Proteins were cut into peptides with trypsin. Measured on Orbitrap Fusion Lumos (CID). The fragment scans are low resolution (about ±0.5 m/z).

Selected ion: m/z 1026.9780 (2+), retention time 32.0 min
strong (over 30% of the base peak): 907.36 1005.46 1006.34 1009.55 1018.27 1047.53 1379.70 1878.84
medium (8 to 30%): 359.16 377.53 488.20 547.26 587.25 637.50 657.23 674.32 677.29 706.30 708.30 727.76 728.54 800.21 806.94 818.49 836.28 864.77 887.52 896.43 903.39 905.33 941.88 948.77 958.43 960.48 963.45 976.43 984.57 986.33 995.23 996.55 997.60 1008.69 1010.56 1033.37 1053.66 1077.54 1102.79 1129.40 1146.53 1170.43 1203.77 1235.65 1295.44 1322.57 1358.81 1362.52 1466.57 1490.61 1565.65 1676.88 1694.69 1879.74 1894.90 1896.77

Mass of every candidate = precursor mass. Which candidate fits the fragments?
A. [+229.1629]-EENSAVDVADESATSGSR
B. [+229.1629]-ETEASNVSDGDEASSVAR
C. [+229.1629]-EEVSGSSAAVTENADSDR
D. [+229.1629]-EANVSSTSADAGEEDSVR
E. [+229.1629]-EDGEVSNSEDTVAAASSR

C, sequence [+229.1629]-EEVSGSSAAVTENADSDR.

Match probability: 0.99
Matched peaks: y6 677.29 | y8 907.36 | y10 1077.54 | y12 1235.65 | y13 1322.57 | y14 1379.70 | y15 1466.57 | y16 1565.65 | y17 1694.69 | b1 359.16 | b2 488.20 | b3 587.25 | b4 674.32 | b6 818.49 | b7 905.33 | b8 976.43 | b9 1047.53 | b10 1146.53 | b13 1490.61 | b15 1676.88 | b17 1878.84 | y14-17 1362.52 | b7-18 887.52 | b8-18 958.43 | precursor-18^2 1018.27 | b17 M+1 1879.74